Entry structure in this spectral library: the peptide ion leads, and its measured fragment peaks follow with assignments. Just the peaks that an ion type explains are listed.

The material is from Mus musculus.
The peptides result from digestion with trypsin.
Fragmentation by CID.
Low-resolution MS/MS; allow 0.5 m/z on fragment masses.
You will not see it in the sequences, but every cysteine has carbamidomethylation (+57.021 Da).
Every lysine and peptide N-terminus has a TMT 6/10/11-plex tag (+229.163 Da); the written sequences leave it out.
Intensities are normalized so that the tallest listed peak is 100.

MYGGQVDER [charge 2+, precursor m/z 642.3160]
	286.15 ... 2 y2-H2O+
	287.23 ... 3 y2-NH3+
	304.18 ... 44 y2+
	361.30 ... 3 b1+
	524.33 ... 3 b2+
	610.38 ... 15 a4+
	633.46 ... 14 parent-H2O++
	760.35 ... 2 y7+
	766.27 ... 5 b5+
	865.38 ... 5 b6+
	923.61 ... 7 y8+
	980.56 ... 100 b7+
	1109.54 ... 6 b8+
ID confidence: 0.99

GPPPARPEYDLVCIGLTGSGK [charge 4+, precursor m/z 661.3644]
	376.21 ... 35 y1+
	433.30 ... 94 y2+
	434.33 ... 15 y2+ isotope
	520.21 ... 34 y3+
	559.24 ... 32 y4-H2O+
	577.25 ... 61 y4+
	646.56 ... 56 b10-H2O++
	655.28 ... 13 b10++
	678.42 ... 30 y5+
	761.56 ... 40 b12++
	841.53 ... 31 b13++
	897.86 ... 31 b14++
	926.65 ... 100 b15++
	982.90 ... 20 b16++
ID confidence: 0.99

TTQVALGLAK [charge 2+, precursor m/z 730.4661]
	331.17 ... 12 b1+
	376.15 ... 38 y1+
	447.20 ... 40 y2+
	560.14 ... 40 y3+ or b3+
	617.15 ... 79 y4+
	618.04 ... 13 y4+ isotope
	631.19 ... 21 a4+
	659.17 ... 89 b4+
	702.19 ... 38 a5+
	721.47 ... 100 parent-H2O++
	801.30 ... 71 y6+
	802.12 ... 12 y6+ isotope
	843.27 ... 61 b6+
	900.39 ... 33 y7+
	1013.29 ... 29 b8+
	1028.44 ... 12 y8+
	1084.42 ... 22 b9+
	1129.48 ... 23 y9+
ID confidence: 0.99

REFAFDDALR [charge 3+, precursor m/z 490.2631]
	175.17 ... 11 y1+
	258.19 ... 8 b2++
	359.21 ... 38 y3+
	484.22 ... 42 parent-H2O+++
	498.35 ... 56 b6++ or b2-NH3+
	555.75 ... 100 b7++
	591.19 ... 49 b8++
	647.73 ... 42 b9++
ID confidence: 0.99